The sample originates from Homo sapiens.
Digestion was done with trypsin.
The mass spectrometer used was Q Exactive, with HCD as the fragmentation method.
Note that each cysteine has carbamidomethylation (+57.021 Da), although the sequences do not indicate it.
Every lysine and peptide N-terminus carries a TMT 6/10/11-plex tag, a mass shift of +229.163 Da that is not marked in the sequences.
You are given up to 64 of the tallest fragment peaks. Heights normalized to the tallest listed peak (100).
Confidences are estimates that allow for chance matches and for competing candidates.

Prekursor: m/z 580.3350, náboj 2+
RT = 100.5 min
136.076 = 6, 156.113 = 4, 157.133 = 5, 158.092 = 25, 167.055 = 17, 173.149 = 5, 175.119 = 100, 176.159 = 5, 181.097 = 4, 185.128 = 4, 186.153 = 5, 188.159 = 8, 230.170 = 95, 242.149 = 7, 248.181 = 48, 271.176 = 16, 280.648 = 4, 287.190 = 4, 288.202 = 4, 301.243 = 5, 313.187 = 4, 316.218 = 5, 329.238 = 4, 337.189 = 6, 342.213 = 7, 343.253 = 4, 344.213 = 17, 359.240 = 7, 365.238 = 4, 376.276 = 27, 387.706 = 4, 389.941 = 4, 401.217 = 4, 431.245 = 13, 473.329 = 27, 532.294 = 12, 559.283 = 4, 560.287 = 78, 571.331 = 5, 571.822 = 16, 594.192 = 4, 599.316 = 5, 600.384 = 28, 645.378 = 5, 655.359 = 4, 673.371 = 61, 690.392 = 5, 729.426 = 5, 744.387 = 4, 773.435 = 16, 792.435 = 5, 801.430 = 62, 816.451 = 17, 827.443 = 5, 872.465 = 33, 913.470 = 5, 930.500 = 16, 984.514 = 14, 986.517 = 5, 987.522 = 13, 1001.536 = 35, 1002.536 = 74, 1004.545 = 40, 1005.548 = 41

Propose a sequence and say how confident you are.
NSELQALR (99%)

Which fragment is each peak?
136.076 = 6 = ?, 156.113 = 4 = ?, 157.133 = 5 = AL-CO internal, 158.092 = 25 = y1-NH3, 167.055 = 17 = ?, 173.149 = 5 = ?, 175.119 = 100 = y1, 176.159 = 5 = ?, 181.097 = 4 = ?, 185.128 = 4 = AL internal, 186.153 = 5 = ?, 188.159 = 8 = ?, 230.170 = 95 = whole tag, 242.149 = 7 = LQ internal, 248.181 = 48 = ?, 271.176 = 16 = y2-NH3, 280.648 = 4 = ?, 287.190 = 4 = ?, 288.202 = 4 = y2, 301.243 = 5 = ?, 313.187 = 4 = LQA internal, 316.218 = 5 = a1, 329.238 = 4 = ?, 337.189 = 6 = ?, 342.213 = 7 = y3-NH3, 343.253 = 4 = ?, 344.213 = 17 = b1, 359.240 = 7 = y3, 365.238 = 4 = ?, 376.276 = 27 = ?, 387.706 = 4 = ?, 389.941 = 4 = ?, 401.217 = 4 = ?, 431.245 = 13 = b2, 473.329 = 27 = ?, 532.294 = 12 = a3, 559.283 = 4 = ?, 560.287 = 78 = b3, 571.331 = 5 = precursor-H2O^2+, 571.822 = 16 = precursor-NH3^2+, 594.192 = 4 = ?, 599.316 = 5 = ?, 600.384 = 28 = y5, 645.378 = 5 = a4, 655.359 = 4 = b4-H2O, 673.371 = 61 = b4, 690.392 = 5 = ?, 729.426 = 5 = y6, 744.387 = 4 = ?, 773.435 = 16 = a5, 792.435 = 5 = ?, 801.430 = 62 = b5, 816.451 = 17 = y7, 827.443 = 5 = ?, 872.465 = 33 = b6, 913.470 = 5 = ?, 930.500 = 16 = ?, 984.514 = 14 = ?, 986.517 = 5 = ?, 987.522 = 13 = ?, 1001.536 = 35 = ?, 1002.536 = 74 = ?, 1004.545 = 40 = ?, 1005.548 = 41 = ?

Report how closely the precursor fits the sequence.
The deviation from the calculated m/z of 580.3353 is -0.5 ppm.

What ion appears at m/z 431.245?
Ion b2 is the peak at m/z 431.245: the first 2 residues (NS), charge 1+.

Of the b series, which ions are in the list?
b1, b2, b3, b4, b5 and b6.

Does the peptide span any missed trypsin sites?
No site was missed.